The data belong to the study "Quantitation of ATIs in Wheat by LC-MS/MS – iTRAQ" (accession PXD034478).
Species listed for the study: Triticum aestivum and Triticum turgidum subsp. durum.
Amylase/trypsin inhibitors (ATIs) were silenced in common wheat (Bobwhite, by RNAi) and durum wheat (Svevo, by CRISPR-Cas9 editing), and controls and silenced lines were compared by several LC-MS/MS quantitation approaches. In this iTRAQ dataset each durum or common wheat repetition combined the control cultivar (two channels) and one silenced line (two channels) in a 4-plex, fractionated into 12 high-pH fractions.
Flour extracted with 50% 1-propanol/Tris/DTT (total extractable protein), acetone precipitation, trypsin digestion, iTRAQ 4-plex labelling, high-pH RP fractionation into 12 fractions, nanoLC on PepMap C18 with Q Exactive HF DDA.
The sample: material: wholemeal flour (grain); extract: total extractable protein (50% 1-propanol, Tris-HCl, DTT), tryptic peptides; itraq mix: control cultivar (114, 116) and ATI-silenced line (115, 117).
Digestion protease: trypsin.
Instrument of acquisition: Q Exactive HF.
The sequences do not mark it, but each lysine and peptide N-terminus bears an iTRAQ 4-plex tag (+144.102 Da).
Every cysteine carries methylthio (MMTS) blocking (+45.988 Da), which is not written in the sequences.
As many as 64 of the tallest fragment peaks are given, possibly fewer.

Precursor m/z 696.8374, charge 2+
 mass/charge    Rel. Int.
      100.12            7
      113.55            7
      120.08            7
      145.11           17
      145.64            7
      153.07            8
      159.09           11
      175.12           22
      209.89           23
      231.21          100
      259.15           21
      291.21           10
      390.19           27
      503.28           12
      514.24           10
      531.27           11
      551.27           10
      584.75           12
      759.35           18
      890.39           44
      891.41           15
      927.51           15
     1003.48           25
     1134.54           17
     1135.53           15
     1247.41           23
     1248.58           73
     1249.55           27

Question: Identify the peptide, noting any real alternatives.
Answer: NMIMNNPQMR (confident)

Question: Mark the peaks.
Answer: 145.11 = intact tag | 175.12 = y1 | 259.15 = b1 | 390.19 = b2 | 503.28 = b3 | 514.24 = y4-NH3 | 531.27 = y4 | 759.35 = y6 | 890.39 = y7 | 1003.48 = y8 | 1134.54 = y9

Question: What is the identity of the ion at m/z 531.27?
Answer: At m/z 531.27: y4, corresponding to the last 4 residues (PQMR), charge 1+.

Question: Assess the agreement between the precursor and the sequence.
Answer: Theoretical m/z = 696.8370, thus error = +0.6 ppm.

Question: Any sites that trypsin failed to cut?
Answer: It has none.

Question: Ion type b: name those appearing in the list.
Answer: b1, b2 and b3.